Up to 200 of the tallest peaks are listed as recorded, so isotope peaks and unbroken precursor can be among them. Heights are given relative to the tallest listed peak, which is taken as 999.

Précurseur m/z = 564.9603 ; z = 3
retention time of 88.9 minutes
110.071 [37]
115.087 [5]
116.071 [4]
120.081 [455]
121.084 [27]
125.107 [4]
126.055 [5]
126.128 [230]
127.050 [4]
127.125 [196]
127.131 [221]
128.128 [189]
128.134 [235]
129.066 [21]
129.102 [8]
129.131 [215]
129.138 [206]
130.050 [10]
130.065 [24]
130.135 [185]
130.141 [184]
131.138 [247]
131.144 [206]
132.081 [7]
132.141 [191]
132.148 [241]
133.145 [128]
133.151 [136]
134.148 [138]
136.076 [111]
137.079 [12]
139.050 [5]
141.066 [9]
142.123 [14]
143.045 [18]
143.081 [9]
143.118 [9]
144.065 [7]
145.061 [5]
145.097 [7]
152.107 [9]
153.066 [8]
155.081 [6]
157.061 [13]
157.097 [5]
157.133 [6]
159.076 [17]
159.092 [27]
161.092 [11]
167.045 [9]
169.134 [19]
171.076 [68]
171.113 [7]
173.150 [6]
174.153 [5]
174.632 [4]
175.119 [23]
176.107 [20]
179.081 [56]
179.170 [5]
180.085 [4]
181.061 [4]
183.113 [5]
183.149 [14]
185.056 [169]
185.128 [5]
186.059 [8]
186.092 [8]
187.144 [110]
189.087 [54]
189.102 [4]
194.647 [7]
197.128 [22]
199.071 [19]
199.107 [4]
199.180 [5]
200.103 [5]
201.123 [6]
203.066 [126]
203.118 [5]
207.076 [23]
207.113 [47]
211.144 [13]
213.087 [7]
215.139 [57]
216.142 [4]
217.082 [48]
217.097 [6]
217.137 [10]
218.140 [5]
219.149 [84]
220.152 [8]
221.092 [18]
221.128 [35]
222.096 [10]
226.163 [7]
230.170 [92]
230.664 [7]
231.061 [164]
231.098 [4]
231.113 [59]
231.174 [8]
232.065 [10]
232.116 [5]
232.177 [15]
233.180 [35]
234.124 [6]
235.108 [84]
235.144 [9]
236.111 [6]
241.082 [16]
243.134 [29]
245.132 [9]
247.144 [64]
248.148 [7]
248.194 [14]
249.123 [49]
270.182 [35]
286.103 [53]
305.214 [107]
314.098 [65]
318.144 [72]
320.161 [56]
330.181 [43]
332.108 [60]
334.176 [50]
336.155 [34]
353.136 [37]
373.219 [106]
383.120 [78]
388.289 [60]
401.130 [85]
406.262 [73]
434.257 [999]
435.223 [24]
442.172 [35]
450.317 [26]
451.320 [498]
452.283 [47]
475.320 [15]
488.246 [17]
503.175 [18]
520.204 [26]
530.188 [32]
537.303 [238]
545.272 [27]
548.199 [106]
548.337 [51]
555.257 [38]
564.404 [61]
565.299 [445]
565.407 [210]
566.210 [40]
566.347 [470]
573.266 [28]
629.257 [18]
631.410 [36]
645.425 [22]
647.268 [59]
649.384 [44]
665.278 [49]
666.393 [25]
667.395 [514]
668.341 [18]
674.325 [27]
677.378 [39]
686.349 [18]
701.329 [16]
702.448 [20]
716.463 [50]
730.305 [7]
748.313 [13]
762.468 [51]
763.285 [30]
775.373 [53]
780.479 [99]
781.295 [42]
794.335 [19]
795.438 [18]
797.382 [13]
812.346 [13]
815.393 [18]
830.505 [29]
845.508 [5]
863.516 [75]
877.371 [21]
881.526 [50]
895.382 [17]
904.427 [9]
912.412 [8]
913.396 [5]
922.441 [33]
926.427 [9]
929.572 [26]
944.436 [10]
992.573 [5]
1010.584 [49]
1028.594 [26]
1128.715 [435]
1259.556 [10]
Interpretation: DDTSFVFTLTDK(+304.21) [very high, 99%]
PTMs: a TMTpro tag on K12
Calculated monoisotopic mass: 1691.8579 Da
Precursor error: +0.7 ppm
Bond coverage: 7 of 11
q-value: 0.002
Organism: Rattus norvegicus
Order not shown by the fragments: S4-V6, T10-D11
Marked peaks:
F immonium 120.081
F immonium isotope 121.084
reporter 126.128
reporter 127.125
reporter 127.131
reporter 128.128
reporter 128.134
reporter 129.131
reporter 129.138
reporter 130.135
reporter 130.141
reporter 131.138
reporter 131.144
reporter 132.141
reporter 132.148
reporter 133.145
reporter 133.151
reporter 134.148
a2+ 203.066
y1++ 226.163
b2+ 231.061
intact tag 305.214
b3-H2O+ 314.098
internal TSF-H2O 318.144
b3+ 332.108
internal SFV 334.176
internal TSF 336.155
b4-H2O+ 401.130
internal TSFV 435.223
y1+ 451.320
b5-H2O+ 548.199
y2-H2O+ 548.337
b6-H2O+ 647.268
y3-H2O+ 649.384
b6+ 665.278
y3+ 667.395
y4-H2O+ 762.468
y4+ 780.479
b7-H2O+ 794.335
b7+ 812.346
y5-H2O+ 863.516
y5+ 881.526
b8-H2O+ 895.382
b8+ 913.396
y6-H2O+ 1010.584
y6+ 1028.594

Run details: Taxon: Rattus norvegicus. Sample conditions: material: hippocampus; time: young adult (8 weeks old at start); tmt mix: ethanol gavage and water gavage rats; fraction: 19. Cleavage enzyme: trypsin. Measured on Q Exactive HF.